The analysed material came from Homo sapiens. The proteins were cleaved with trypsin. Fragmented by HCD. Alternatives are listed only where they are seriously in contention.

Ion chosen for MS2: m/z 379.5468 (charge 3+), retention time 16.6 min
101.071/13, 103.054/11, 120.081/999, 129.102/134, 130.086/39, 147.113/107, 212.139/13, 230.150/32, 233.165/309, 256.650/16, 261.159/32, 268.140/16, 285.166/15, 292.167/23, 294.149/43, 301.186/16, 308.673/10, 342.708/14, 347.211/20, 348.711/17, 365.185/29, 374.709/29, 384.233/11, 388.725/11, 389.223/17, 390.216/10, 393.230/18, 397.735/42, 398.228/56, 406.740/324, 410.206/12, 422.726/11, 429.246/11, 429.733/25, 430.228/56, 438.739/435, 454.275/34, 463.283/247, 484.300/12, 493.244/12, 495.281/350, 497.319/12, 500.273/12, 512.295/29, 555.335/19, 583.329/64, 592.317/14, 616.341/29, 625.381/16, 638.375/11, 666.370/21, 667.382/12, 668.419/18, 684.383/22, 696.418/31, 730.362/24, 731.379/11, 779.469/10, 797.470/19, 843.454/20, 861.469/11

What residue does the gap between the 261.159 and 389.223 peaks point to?
For a gap of 128.064, the match is glutamine (Q), with residue mass 128.059.

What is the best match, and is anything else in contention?
FIQRVQAM[+15.9949]K 0.99

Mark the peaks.
101.071 immonium Q, 120.081 immonium F, 129.102 y1-18, 130.086 y1-17, 147.113 y1, 230.150 y2-64, 233.165 a2, 261.159 b2, 285.166 int. QR, 294.149 y2, 301.186 y3-64, 365.185 y3, 374.709 y6^2, 384.233 int. QRV, 389.223 b3, 406.740 y7-64^2, 429.246 y4-64, 430.228 y7-17^2, 438.739 y7^2, 463.283 y8-64^2, 493.244 y4, 495.281 y8^2, 497.319 int. IQRV, 512.295 int. QRVQ, 592.317 y5, 731.379 y6-17

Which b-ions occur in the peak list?
b2 and b3.